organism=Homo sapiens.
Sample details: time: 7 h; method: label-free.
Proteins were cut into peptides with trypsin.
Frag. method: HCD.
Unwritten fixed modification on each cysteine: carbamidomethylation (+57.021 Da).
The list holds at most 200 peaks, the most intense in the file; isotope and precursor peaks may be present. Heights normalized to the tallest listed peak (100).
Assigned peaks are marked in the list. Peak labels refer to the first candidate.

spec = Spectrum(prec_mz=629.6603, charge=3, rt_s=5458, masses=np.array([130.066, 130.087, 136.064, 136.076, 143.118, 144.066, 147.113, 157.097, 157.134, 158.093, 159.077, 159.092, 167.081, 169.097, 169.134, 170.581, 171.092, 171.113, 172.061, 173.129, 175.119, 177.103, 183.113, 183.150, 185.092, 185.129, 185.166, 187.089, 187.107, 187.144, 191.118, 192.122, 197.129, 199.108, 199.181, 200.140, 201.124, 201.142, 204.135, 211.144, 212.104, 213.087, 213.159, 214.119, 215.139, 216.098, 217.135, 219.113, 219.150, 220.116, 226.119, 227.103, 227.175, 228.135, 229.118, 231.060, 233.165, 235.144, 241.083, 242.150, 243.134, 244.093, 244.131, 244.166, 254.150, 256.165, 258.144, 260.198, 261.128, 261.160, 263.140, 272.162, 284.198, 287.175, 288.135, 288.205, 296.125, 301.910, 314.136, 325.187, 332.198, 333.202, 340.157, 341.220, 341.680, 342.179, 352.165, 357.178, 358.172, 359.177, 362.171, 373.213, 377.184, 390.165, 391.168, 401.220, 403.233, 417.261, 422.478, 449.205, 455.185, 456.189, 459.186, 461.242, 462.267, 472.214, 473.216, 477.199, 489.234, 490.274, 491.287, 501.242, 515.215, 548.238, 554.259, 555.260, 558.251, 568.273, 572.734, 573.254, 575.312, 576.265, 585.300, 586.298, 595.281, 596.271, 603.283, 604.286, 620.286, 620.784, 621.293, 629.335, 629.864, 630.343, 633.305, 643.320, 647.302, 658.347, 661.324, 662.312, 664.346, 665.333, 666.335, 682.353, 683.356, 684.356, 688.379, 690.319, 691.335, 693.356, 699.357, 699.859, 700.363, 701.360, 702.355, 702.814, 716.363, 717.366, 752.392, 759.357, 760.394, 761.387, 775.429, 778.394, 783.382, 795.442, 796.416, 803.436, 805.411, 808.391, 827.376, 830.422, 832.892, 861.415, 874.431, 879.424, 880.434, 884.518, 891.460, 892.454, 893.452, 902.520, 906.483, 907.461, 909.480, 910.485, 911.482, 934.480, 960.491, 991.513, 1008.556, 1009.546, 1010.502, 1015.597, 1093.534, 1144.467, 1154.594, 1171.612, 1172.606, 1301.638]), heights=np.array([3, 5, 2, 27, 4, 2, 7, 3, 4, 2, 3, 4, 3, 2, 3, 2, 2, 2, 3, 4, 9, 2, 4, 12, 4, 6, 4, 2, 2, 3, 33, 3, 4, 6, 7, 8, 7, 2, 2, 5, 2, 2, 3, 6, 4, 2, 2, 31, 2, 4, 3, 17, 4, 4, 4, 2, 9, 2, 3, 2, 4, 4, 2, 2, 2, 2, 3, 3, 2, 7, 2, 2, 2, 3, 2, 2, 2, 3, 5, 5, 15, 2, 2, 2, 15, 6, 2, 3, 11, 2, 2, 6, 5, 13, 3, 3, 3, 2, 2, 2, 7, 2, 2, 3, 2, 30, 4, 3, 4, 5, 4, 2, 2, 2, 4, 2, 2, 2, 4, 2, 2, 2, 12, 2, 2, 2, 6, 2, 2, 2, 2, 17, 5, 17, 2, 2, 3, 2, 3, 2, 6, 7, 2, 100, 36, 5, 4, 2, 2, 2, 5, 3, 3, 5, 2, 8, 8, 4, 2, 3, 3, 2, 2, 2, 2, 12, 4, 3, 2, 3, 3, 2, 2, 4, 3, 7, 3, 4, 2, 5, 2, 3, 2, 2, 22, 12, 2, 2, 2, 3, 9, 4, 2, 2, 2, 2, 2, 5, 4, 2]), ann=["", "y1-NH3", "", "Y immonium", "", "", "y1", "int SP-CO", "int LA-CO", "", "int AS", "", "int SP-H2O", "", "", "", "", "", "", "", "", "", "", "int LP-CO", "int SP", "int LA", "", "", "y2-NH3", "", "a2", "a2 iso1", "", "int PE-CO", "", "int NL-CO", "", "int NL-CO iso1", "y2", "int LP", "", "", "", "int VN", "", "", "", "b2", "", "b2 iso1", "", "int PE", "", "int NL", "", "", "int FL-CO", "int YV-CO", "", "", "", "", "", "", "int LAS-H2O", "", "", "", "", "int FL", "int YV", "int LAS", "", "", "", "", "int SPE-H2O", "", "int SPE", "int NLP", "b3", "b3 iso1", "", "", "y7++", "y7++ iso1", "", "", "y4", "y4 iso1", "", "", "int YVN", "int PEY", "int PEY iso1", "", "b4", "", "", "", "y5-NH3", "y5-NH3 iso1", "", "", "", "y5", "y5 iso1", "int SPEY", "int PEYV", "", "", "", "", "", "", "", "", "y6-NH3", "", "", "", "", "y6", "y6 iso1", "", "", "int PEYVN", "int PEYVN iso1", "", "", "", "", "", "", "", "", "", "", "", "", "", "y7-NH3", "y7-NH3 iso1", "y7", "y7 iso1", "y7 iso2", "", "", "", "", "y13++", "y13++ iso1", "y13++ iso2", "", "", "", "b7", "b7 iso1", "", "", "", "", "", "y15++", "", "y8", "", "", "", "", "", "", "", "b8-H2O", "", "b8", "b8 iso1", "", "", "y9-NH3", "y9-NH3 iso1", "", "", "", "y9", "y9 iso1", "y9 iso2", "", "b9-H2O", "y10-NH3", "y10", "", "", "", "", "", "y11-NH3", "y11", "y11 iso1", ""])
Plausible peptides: {"AFLASPEYVNLPINGN[Ammonia-loss]GK": "65%", "AFLASPEYVNLPIN[Ammonia-loss]GNGK": "10%"}
The peaks do not settle the modification site.